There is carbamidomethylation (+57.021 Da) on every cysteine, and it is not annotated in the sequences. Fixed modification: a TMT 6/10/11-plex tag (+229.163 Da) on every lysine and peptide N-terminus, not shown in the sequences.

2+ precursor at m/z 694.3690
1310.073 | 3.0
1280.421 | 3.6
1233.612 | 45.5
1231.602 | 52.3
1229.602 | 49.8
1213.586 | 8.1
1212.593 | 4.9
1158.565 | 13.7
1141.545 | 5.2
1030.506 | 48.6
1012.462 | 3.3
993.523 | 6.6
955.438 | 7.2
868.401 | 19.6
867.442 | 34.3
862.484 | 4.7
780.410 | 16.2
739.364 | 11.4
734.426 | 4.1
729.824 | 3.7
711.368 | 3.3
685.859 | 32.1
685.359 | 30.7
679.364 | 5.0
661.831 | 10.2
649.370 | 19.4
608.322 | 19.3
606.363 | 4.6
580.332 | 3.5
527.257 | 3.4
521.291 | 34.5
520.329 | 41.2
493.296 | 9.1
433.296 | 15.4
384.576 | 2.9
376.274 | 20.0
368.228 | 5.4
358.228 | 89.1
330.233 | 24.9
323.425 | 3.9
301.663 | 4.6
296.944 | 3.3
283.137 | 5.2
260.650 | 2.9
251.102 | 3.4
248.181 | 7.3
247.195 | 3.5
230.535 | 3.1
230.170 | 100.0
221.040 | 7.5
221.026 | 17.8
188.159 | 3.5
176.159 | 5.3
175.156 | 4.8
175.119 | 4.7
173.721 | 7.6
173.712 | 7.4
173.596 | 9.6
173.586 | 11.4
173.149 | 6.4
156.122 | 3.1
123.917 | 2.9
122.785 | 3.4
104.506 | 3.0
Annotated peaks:
376.27 → y1 +K
433.30 → y2 +G
520.33 → y3 +S
649.37 → y4 +E
780.41 → y5 +M
867.44 → y6 +S
1030.51 → y7 +Y
358.23 → b1 +Q
521.29 → b2 +Y
608.32 → b3 +S
739.36 → b4 +M
868.40 → b5 +E
955.44 → b6 +S
1012.46 → b7 +G
330.23 → a1
493.30 → a2
580.33 → a3
711.37 → a4
685.36 → precursor-18^2
685.86 → precursor-17^2
251.10 → internal YS
230.17 → intact tag
Assignment: QYSMESGK [0.99]
Modifications: only the fixed ones
Molecular formula: C54[13C]8H100N12[15N]2O19S
Precursor error: +1.1 ppm
Explained intensity: 61%
Protein match: Transcription termination factor Rho (rho, A0A6P1ZIF2)
Measured neutral mass: 1386.723 Da
Order not shown by the fragments: none

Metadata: In terms of species, the sample is from Oceanidesulfovibrio marinus. The protease here was trypsin. Precursors were fragmented using HCD; instrument: Q Exactive Plus.